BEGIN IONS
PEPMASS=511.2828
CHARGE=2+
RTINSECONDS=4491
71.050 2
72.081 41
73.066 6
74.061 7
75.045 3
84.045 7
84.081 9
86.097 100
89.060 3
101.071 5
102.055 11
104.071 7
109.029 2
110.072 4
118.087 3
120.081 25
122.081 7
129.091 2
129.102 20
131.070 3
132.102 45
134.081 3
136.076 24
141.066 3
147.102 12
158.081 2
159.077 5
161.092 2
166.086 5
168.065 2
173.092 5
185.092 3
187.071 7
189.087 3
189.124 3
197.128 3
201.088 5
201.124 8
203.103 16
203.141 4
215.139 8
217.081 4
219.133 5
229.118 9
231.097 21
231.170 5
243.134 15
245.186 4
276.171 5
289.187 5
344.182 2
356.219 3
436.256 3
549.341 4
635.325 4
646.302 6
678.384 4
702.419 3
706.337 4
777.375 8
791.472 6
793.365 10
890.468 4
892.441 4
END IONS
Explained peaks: y2 +AA 161.092, y3 +K 289.187, y4 +F 436.256, y5 +L 549.341, y6 +E 678.384, y7 +L 791.472, b2 +TE 231.097, b3 +L 344.182, a1 74.061, a2 203.103, int LEL 356.219, imm. E-H2O 84.045, imm. K-NH3 84.081, imm. L/I 86.097, imm. E 102.055, imm. F 120.081
Possible peptides:
- TELELFKAA	99%
Molecular formula: C47H76N10O15 | Error: +1.8 ppm | Neutral mass: 1020.551 Da | Order taken from the database: T1-E2

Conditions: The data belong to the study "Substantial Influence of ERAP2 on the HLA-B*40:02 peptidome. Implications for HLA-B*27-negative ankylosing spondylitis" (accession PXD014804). The sample was taken from Homo sapiens. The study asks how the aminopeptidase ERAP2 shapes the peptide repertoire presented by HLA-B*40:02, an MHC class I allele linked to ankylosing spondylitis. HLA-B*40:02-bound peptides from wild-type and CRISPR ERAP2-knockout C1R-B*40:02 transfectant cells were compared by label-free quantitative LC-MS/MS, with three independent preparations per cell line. Keep in mind that nobody digested this sample with a protease before measuring it. For these measurements the instrument was Q Exactive and fragmentation was done by HCD.